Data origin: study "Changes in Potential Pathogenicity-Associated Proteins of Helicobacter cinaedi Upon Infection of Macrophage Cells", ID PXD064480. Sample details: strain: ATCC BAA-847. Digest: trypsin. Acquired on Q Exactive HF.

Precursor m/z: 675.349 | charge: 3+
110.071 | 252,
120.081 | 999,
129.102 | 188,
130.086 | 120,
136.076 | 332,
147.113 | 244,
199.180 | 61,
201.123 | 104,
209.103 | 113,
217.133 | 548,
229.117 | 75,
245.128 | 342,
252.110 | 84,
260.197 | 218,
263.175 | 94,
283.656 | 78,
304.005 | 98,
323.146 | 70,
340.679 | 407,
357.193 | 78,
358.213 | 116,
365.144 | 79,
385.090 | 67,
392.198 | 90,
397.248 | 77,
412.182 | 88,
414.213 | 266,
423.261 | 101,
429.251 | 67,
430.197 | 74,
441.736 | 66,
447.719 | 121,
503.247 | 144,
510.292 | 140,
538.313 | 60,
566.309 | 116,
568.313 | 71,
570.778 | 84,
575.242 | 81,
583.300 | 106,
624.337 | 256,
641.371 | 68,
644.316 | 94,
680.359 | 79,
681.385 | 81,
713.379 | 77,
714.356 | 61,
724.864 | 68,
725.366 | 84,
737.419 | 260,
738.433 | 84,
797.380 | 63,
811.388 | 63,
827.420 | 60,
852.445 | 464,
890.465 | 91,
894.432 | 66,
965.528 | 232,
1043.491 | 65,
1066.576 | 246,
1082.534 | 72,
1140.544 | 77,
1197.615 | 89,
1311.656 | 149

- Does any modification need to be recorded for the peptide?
  No, none to report.

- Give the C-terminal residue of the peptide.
  Lysine, i.e. K.

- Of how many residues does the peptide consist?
  The peptide has 17 residues.

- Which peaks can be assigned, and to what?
  147.113 = y1+ +K, 260.197 = y2+ +I, 423.261 = y3+ +Y, 510.292 = y4+ +S, 624.337 = y5+ +N, 737.419 = y6+ +I, 852.445 = y7+ +D, 965.528 = y8+ +I, 1066.576 = y9+ +T, 1197.615 = y10+ +M, 1311.656 = y11+ +N, 724.864 = y12++ +H, 890.465 = y15++ +FLA, 245.128 = b2+ +FP, 392.198 = b3+ +F, 713.379 = b6+ +LAH, 357.193 = b6++, 827.420 = b7+ +N, 414.213 = b7++, 644.316 = b11++, 129.102 = y1-H2O+, 130.086 = y1-NH3+, 217.133 = a2+, 201.123 = internal ID-CO, 209.103 = internal AH, 229.117 = internal ID, 252.110 = internal HN, 323.146 = internal AHN, 358.213 = internal PFL, 365.144 = internal NSY, 429.251 = internal PFLA, 566.309 = internal PFLAH, 110.071 = imm(H), 120.081 = imm(F), 136.076 = imm(Y), 725.366 = y12++ iso1

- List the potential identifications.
  FPFLAHNMTIDINSYIK
Match confidence: 0.99

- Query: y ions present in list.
  y1, y2, y3, y4, y5, y6, y7, y8, y9, y10, y11, y12 and y15.

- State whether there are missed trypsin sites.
  Missed sites: 0.

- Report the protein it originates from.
  Tol-Pal system beta propeller repeat protein TolB (tolB, A0AAI8MJC0), residues 128 to 144.

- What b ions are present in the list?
  b2, b3, b6, b7 and b11.